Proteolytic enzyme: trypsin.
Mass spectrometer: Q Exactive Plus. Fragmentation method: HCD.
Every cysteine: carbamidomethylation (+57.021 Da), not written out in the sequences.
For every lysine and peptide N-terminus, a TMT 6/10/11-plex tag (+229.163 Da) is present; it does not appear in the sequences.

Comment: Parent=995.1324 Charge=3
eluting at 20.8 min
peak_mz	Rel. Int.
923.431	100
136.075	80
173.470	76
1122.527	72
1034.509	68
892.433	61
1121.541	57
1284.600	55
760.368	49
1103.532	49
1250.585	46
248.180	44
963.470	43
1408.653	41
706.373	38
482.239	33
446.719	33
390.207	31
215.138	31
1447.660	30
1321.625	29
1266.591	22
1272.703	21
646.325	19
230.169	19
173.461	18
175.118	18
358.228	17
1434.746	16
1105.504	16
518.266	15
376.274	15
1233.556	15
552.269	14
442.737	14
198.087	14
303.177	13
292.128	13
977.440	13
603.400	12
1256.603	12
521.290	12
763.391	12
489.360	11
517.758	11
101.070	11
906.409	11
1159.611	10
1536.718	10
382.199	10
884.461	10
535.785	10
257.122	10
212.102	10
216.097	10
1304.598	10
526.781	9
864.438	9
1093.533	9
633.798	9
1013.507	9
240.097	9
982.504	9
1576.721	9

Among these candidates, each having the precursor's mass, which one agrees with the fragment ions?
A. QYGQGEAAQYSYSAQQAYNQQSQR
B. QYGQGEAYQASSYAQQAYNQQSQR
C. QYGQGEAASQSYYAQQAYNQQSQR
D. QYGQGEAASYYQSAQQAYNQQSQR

D, sequence QYGQGEAASYYQSAQQAYNQQSQR.

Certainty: confident, 99%
Ions assigned:
immonium Q: 101.070
immonium Y: 136.075
y1: 175.118
internal QS-18: 198.087
internal QS: 216.097
cleaved tag: 230.169
internal QQ: 257.122
internal YQ: 292.128
y2: 303.177
b1: 358.228
y3: 390.207
y4: 518.266
b2: 521.290
y5: 646.325
b4: 706.373
y6: 760.368
b5: 763.391
a6: 864.438
b6: 892.433
y7-17: 906.409
y7: 923.431
b7: 963.470
y8-17: 977.440
b8: 1034.509
b9-18: 1103.532
y9-17: 1105.504
b9: 1121.541
y9: 1122.527
y10-17: 1233.556
y10: 1250.585
a10: 1256.603
b10-18: 1266.591
b10: 1284.600
y11-17: 1304.598
y11: 1321.625
y12: 1408.653
b11: 1447.660
y13: 1536.718